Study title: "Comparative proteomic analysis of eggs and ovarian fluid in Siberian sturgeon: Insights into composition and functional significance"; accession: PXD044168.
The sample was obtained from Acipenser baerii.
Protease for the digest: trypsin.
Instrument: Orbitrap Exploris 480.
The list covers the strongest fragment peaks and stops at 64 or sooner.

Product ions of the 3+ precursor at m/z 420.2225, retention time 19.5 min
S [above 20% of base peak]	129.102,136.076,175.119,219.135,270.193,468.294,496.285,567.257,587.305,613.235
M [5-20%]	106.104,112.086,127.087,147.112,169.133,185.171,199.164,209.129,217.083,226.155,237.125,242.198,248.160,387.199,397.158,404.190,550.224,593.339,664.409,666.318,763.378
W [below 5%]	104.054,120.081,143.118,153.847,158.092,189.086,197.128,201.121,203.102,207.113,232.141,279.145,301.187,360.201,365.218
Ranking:
- RLPEPVYNDR [99%]
Modifications: none; Elemental formula: C55H87N17O17; Theoretical neutral mass: 1257.6466 Da; Precursor mass error: -0.7 ppm; Explained intensity: 65%; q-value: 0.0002; Observed mass: 1257.646 Da; Order taken from the database: R1-L2, P3-E4, N8-D9
Peak assignments: b4 = 496.285; y4 = 567.257; immonium Y = 136.076; b2 = 270.193; y1 = 175.119; a4 = 468.294; y5 = 666.318; y6 = 763.378; internal PV-CO = 169.133; y3 = 404.190; b5 = 593.339; a2 = 242.198; b2-NH3(2+) = 127.087; immonium R-NH3 = 112.086; y4-NH3 = 550.224; internal PV = 197.128; y1-NH3 = 158.092